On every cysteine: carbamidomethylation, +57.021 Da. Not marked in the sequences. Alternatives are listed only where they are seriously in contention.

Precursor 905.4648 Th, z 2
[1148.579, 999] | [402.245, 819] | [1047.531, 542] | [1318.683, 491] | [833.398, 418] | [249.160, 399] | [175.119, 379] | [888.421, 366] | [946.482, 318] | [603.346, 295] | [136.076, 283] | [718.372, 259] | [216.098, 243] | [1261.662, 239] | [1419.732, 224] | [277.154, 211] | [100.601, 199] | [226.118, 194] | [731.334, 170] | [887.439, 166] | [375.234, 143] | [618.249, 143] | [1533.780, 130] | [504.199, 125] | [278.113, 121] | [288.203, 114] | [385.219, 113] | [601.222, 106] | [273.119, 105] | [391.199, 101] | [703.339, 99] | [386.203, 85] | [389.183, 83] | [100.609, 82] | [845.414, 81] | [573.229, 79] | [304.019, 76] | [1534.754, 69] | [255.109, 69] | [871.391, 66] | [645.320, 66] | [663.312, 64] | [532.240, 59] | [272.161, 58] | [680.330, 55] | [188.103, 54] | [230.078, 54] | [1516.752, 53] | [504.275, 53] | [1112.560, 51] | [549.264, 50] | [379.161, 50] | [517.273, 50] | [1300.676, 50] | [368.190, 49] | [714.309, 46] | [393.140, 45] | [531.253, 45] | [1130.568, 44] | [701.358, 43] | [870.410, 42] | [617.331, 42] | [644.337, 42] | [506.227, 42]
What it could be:
* LYNTGLTTIDDVESLR, confident, 99%
Molecular formula: C78H128N20O29 | Error: -0.3 ppm | Matched intensity: 65% | Backbone bonds with an ion: 14 of 15 | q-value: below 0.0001 | Protein match: Outer membrane efflux protein (tolC, A0AAI8MLS8) | Position in protein: 205-220
Fragment assignments: 175.119 y1, 288.203 y2, 375.234 y3, 504.275 y4, 603.346 y5, 718.372 y6, 833.398 y7, 946.482 y8, 1047.531 y9, 1148.579 y10, 1261.662 y11, 1318.683 y12, 1419.732 y13, 1533.780 y14, 277.154 b2, 391.199 b3, 549.264 b5, 1130.568 y10-H2O, 1300.676 y12-H2O, 1516.752 y14-NH3, 531.253 b5-H2O, 532.240 b5-NH3, 644.337 b6-H2O, 645.320 b6-NH3, 249.160 a2, 188.103 internal-NT-CO, 216.098 internal-NT, 255.109 internal-NTG-H2O, 272.161 internal-TGL, 273.119 internal-NTG, 278.113 internal-YN, 379.161 internal-YNT, 386.203 internal-NTGL, 136.076 imm. Y

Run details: The sample was sourced from Helicobacter cinaedi CCUG 18818 = ATCC BAA-847. Bacterial cells lysed in SDS/urea, reduced with DTT, alkylated with iodoacetamide, trypsin digested, StageTip desalted; nanoLC on 50 cm C18 column, Q Exactive HF-X DDA top-15 HCD; Mascot and X! Tandem search. Sample conditions: strain: ATCC BAA-847. Enzymatic digestion was performed using trypsin.